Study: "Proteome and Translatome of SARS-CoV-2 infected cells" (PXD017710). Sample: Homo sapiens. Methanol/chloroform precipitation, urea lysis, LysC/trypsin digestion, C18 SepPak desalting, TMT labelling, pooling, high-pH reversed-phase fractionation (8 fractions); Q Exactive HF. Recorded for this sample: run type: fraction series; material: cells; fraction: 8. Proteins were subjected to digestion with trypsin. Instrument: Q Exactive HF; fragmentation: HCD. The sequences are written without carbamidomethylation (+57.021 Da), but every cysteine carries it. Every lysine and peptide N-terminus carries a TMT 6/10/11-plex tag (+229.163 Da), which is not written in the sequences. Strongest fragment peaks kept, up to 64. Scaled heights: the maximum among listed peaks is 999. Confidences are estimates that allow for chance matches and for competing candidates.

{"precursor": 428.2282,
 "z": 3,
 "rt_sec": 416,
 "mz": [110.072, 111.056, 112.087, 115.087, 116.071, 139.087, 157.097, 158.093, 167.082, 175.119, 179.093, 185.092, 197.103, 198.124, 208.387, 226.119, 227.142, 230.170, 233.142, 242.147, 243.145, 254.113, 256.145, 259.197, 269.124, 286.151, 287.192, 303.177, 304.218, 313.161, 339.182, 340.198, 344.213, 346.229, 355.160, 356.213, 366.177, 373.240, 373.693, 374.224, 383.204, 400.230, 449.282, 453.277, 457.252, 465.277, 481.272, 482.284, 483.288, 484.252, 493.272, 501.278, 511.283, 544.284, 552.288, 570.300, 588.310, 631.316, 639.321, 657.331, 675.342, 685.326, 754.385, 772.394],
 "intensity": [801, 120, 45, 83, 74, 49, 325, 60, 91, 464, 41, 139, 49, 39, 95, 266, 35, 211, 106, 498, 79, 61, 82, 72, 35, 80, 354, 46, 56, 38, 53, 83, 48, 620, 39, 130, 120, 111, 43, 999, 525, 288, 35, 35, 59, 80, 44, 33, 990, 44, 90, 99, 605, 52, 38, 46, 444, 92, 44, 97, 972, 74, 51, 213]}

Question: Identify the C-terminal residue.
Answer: Arginine (R)

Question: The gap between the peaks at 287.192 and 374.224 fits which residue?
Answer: gap=87.032; residue=serine (S); residue mass=87.032

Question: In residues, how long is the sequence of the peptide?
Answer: A total of 10 residues.

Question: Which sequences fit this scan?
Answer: GSHPSSTPQR 99%

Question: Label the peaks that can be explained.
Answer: 110.072 imm H, 112.087 imm R-NH3, 157.097 internal PS-CO, 158.093 y1-NH3, 167.082 internal PS-H2O, 175.119 y1, 185.092 internal PS, 198.124 internal PQ-CO, 226.119 internal PQ, 230.170 intact tag, 256.145 b3++, 259.197 a1, 286.151 y2-NH3, 287.192 b1, 303.177 y2, 339.182 b5-H2O++, 346.229 a2, 356.213 b2-H2O, 374.224 b2, 383.204 y3-NH3, 400.230 y3, 483.288 a3, 484.252 y4-NH3, 493.272 b3-H2O, 501.278 y4, 511.283 b3, 570.300 y5-H2O, 588.310 y5, 657.331 y6-H2O, 675.342 y6, 754.385 y7-H2O, 772.394 y7

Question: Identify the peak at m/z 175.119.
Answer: What appears at m/z 175.119 is y1, namely the last residue (R), charge 1+.

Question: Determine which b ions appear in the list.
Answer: b1, b2 and b3.

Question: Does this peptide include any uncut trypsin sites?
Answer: There are none.

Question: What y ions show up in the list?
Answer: y1, y2, y3, y4, y5, y6 and y7.